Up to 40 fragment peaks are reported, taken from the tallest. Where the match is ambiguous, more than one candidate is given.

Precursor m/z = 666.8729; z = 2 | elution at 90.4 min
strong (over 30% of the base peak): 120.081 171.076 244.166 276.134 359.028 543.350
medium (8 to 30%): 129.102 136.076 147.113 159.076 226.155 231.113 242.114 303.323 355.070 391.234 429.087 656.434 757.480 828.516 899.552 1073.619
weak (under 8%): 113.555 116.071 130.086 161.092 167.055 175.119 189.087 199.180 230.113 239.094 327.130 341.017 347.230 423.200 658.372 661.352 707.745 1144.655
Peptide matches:
1. STASSAATLPVSLK (99%)
Modified residues: none; Calculated mass: 1331.7296 Da; Precursor error: +1.2 ppm; Matched intensity: 39%; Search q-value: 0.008; Stretches of unproven order: S1-T2, P10-V11, S12-L13
Ions assigned: 129.102 is y1-18, 130.086 is y1-17, 147.113 is y1, 161.092 is a2, 171.076 is b2-18, 189.087 is b2, 230.113 is internal-SAA, 242.114 is b3-18, 347.230 is y3, 543.350 is y5, 656.434 is y6, 757.480 is y7, 828.516 is y8, 899.552 is y9, 1073.619 is y11, 1144.655 is y12

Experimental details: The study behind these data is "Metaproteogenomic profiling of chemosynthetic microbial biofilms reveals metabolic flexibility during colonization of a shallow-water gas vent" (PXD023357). Sample conditions: organism: microbial mat metagenome (Epsilon- and Gammaproteobacteria); material: filamentous microbial biofilm; setting: shallow-water marine gas vent, about 3 m depth; extract: total protein, Laemmli buffer and urea, in-gel trypsin digest; method: label-free nanoLC-MS/MS, C18, Q Exactive HF, data-dependent acquisition. Proteolysis was carried out with trypsin.